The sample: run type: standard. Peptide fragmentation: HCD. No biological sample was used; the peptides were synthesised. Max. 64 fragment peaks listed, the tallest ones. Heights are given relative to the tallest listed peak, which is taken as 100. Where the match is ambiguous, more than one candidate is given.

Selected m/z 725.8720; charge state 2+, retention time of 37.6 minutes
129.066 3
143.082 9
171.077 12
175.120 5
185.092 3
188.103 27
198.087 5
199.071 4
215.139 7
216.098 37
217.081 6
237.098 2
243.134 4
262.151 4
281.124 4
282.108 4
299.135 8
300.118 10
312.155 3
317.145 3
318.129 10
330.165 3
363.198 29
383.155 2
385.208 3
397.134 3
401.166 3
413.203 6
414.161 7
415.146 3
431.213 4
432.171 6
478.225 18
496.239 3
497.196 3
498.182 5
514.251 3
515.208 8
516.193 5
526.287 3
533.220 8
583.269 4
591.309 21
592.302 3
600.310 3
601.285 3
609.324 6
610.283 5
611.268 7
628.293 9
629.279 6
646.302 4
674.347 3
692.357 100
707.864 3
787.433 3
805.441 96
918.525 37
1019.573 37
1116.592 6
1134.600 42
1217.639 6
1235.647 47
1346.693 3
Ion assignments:
mz,ion
175.120,y1 +R
262.151,y2 +S
363.198,y3 +T
478.225,y4 +D
591.309,y5 +L
692.357,y6 +T
805.441,y7 +I
918.525,y8 +L
1019.573,y9 +T
1134.600,y10 +D
1235.647,y11 +T
216.098,b2 +NT
317.145,b3 +T
432.171,b4 +D
533.220,b5 +T
646.302,b6 +L
674.347,y6-H2O
787.433,y7-H2O
1116.592,y10-H2O
1217.639,y11-H2O
609.324,y11-H2O 2+
198.087,b2-H2O
199.071,b2-NH3
299.135,b3-H2O
300.118,b3-NH3
414.161,b4-H2O
415.146,b4-NH3
515.208,b5-H2O
516.193,b5-NH3
628.293,b6-H2O
629.279,b6-NH3
188.103,a2
215.139,internal-TL
217.081,internal-TD
312.155,internal-DTL-H2O
318.129,internal-TTD
330.165,internal-DTL
431.213,internal-TDTL
Best match: NTTDTLITLDTSR [0.99]
PTMs: none
Formula: C59H103N17O25
Calculated mass: 1449.7311 Da
Share of listed intensity explained: 86%
Precursor neutral mass: 1449.729 Da